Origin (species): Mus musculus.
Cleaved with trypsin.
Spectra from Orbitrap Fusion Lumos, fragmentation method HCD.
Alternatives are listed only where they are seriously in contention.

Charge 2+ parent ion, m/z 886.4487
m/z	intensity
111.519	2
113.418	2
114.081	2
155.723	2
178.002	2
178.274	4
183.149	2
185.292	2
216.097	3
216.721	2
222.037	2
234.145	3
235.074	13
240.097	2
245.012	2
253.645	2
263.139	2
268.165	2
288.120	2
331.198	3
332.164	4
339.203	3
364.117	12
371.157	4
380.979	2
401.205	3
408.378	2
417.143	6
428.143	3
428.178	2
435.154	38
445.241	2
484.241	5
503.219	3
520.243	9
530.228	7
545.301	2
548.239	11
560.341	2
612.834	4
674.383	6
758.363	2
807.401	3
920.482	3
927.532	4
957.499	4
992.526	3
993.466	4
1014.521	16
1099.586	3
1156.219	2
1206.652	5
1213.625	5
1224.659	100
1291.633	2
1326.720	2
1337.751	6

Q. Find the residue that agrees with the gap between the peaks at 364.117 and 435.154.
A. Between the peaks lies a gap of 71.037, matching alanine (A), for which the residue mass is 71.037.

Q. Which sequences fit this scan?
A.
1) M[+15.9949]SEALPLGAPDGGAALASK | high

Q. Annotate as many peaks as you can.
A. 1224.659 = y14; 435.154 = b4; 1014.521 = y12; 235.074 = b2; 364.117 = b3; 548.239 = b5; 520.243 = a5; 530.228 = b5-H2O; 1337.751 = y15; 674.383 = y8; 417.143 = b4-H2O; 484.241 = b5-CH4SO; 1206.652 = y14-H2O; 957.499 = y11; 371.157 = b4-CH4SO; 612.834 = y14++; 339.203 = int PLGA; 234.145 = y2; 401.205 = int SEAL; 288.120 = int SEA; 268.165 = int PLG; 560.341 = y6

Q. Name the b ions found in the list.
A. b2, b3, b4 and b5.

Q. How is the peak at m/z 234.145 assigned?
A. The m/z 234.145 peak is y2, meaning the last 2 residues (SK), charge 1+.

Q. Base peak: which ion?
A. The peak at m/z 1224.659 is the ion y14, which here means the last 14 residues (PLGAPDGGAALASK), charge 1+.